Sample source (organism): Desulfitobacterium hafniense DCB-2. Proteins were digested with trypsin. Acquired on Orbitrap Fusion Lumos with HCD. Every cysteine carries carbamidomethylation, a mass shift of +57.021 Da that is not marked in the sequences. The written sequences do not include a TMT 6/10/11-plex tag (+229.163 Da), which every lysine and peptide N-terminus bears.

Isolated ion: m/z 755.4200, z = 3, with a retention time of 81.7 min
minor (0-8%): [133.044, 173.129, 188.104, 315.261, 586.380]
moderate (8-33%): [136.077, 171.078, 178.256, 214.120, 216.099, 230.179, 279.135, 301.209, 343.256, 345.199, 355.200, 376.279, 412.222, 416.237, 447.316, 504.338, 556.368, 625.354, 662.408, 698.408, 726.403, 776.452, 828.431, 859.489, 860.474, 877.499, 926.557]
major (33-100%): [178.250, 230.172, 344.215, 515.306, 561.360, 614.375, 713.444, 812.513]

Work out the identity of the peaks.
376.279 (y1 +K), 447.316 (y2 +A), 504.338 (y3 +G), 561.360 (y4 +G), 662.408 (y5 +T), 776.452 (y6 +N), 877.499 (y7 +T), 301.209 (b1 +A), 416.237 (b2 +D), 515.306 (b3 +V), 614.375 (b4 +V), 713.444 (b5 +V), 812.513 (b6 +V), 926.557 (b7 +N), 859.489 (y7-H2O), 860.474 (y7-NH3), 586.380 (a4), 188.104 (int(NT-CO)), 214.120 (int(VN)), 216.099 (int(NT)), 133.044 (C(cam) immonium), 230.172 (whole tag)

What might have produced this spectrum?
ADVVVVNTCTVTNTGGAK (99%)